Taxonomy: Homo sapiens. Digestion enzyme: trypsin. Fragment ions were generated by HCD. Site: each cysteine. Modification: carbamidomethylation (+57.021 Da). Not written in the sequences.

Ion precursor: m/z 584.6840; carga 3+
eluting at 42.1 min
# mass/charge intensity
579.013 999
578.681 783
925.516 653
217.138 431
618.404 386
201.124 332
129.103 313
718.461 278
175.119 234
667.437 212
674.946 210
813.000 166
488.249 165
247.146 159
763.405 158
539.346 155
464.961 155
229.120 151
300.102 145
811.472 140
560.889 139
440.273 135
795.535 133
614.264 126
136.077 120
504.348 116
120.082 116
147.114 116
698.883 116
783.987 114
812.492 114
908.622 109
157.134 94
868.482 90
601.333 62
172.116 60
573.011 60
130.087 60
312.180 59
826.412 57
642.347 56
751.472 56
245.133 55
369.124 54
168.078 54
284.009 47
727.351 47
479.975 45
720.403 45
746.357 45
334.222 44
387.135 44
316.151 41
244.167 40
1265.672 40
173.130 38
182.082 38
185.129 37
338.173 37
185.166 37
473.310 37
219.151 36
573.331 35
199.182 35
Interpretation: QGMSLDIVLKKVKHR
Confidence: confident, 99%
Formula: C77H138N24O20S
Calculated mass: 1751.0240 Da
Mass error: +3.5 ppm
Matched intensity: 59%
Cleavages seen: 14 of 14
From protein: PRKCA-binding protein (PICK1, Q9NRD5)
Position in protein: 110-124
Organism: Homo sapiens
Interpreted peaks: 175.119 y1+ +R, 312.180 y2+ +H, 440.273 y3+ +K, 539.346 y4+ +V, 667.437 y5+ +K, 334.222 y5++, 795.535 y6+ +K, 908.622 y7+ +L, 504.348 y8++ +V, 560.889 y9++ +I, 618.404 y10++ +D, 674.946 y11++ +L, 718.461 y12++ +S, 783.987 y13++ +M, 812.492 y14++ +G, 168.078 b2-H2O+, 300.102 b3-NH3+, 387.135 b4-NH3+, 614.264 b6-H2O+, 727.351 b7-H2O+, 826.412 b8-H2O+, 578.681 prec-H2O+++, 579.013 prec-NH3+++, 173.130 internal-SL-CO, 201.124 internal-SL, 229.120 internal-LD, 316.151 internal-SLD, 813.000 y14++ isotope